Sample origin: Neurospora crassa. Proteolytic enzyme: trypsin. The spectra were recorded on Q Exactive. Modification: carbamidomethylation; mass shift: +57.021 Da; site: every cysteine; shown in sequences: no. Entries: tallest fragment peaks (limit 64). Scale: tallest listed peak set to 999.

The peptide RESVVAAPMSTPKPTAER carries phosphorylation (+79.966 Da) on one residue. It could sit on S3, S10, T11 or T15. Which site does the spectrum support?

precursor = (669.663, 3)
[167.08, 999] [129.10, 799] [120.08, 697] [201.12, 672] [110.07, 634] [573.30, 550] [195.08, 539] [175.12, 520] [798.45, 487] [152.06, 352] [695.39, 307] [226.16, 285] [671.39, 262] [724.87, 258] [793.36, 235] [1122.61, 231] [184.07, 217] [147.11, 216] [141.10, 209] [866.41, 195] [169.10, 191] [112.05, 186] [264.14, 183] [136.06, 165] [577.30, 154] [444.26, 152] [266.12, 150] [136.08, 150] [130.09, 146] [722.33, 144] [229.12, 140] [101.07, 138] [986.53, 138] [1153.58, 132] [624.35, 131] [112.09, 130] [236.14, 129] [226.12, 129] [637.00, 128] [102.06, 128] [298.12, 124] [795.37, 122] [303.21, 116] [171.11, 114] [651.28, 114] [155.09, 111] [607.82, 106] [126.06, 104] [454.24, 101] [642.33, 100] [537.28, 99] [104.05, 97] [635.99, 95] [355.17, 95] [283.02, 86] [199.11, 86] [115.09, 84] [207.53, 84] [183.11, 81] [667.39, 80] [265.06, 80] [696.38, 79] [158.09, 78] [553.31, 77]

The position is S3, as in RES(ph)VVAAPMSTPKPTAER. Supporting ion data: b6 at 722.33, b7 at 793.36 and y9 at 986.53. Fit: S3, not S10. When tested against b6 at 722.33, b7 at 793.36 and y9 at 986.53, the placement at S3 holds and the placement at T11 does not. It is S3, and not T15, that fits y5 at 573.30, b7 at 793.36 and y7 at 798.45.

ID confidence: 99%
Assignments: 102.06 imm E | 104.05 imm M | 112.09 imm R-NH3 | 158.09 y1-NH3 | 175.12 y1 | 355.17 b3-H3PO4 | 454.24 b4-H3PO4 | 553.31 b5-H3PO4 | 573.30 y5 | 607.82 y11^2 | 624.35 b6-H3PO4 | 637.00 prec-H3PO4^3 | 642.33 int PMSTPK | 695.39 b7-H3PO4 | 722.33 b6 | 793.36 b7 | 798.45 y7 | 986.53 y9